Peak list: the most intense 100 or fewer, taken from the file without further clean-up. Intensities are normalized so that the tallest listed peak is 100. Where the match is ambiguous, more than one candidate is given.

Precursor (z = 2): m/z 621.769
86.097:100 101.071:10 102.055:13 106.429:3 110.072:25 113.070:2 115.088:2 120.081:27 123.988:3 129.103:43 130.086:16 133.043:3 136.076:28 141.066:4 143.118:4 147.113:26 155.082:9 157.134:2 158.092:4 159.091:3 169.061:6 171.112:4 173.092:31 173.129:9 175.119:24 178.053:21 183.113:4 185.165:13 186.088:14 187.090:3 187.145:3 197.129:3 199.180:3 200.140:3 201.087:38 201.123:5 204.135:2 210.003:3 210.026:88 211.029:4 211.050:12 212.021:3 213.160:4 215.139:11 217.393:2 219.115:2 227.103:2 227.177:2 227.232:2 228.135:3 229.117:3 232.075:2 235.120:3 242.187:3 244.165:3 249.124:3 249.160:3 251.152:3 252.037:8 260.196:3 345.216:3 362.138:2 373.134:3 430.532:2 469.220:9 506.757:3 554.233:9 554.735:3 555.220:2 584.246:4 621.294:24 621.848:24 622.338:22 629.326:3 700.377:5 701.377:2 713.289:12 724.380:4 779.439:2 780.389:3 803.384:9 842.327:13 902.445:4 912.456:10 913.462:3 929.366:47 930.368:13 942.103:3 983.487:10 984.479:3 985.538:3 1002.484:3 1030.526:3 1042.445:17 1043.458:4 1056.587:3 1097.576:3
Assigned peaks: y1 175.119; y3 469.220; y4 584.246; y5 713.289; y6 842.327; y7 929.366; y8 1042.445; b2 201.087; y1-17 158.092; a2 173.092; Imm-L/I 86.097; Imm-E 102.055; Imm-Y 136.076; y7 13C 930.368; y8 13C 1043.458
ID: AEISEEDYMR
ID confidence: 99%
PTMs: none
Formula: C51H79N13O21S
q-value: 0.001
Precursor neutral mass: 1241.523 Da

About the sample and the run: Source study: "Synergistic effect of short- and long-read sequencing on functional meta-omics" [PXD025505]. Experimental condition: organism: human gut metagenome; material: feces; clinical group: healthy; extract: protein fraction from sequential DNA/RNA/protein extraction, in-gel tryptic digest. Proteolysis was carried out with trypsin. Instrument of acquisition: Q Exactive HF.